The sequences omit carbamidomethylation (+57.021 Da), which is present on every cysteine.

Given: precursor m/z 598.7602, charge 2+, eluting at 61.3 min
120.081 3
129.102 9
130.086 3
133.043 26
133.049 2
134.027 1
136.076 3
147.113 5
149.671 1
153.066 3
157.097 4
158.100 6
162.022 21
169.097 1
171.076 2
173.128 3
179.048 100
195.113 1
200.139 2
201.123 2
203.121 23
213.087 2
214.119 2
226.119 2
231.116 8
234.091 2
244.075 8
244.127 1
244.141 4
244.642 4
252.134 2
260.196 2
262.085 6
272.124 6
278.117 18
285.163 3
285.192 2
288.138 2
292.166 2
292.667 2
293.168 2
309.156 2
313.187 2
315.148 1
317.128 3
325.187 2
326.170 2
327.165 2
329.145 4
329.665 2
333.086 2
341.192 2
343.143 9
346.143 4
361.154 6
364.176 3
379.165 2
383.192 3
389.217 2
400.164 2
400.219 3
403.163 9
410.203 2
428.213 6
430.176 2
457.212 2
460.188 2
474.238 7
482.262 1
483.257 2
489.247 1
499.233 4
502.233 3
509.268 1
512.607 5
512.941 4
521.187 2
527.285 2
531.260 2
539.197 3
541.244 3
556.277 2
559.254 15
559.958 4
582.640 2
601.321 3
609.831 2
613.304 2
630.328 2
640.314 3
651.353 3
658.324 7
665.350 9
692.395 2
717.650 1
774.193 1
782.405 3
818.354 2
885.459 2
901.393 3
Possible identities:
* MVDGVGVCTVC (very high, 99%)
Mods: only the fixed ones; Molecular formula: C47H81N13O17S3; Calculated mass: 1195.5036 Da; Precursor mass error: +1.9 ppm; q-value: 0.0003; Source protein: Protein purity of essence (LOC113494523, A0A7E5VK81); Residues: 1764-1774; Protein's organism: Trichoplusia ni; Neutral mass: 1195.506 Da; Specificity: one end was not made by the enzyme
Peak annotations: {"int GV-CO": 129.102, "imm C(cam)": 133.043, "int GV": 157.097, "int TV-CO": 173.128, "y1": 179.048, "int TV": 201.123, "a2": 203.121, "int GVG": 214.119, "b2": 231.116, "int CT-CO": 234.091, "int CT-H2O": 244.075, "int CT": 262.085, "int VDG": 272.124, "y2": 278.117, "int GVGV": 313.187, "int GVC": 317.128, "int DGVG": 329.145, "b3": 346.143, "y3-H2O": 361.154, "y3": 379.165, "b4": 403.163, "a5": 474.238, "b5": 502.233, "y4-H2O": 521.187, "a6": 531.260, "y4": 539.197, "b6-H2O": 541.244, "b6": 559.254, "a7": 630.328, "b7-H2O": 640.314, "b7": 658.324, "b8": 818.354, "b9-H2O": 901.393}

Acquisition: Digest: trypsin. Fragment spectra were generated by HCD and measured on Orbitrap Exploris 480.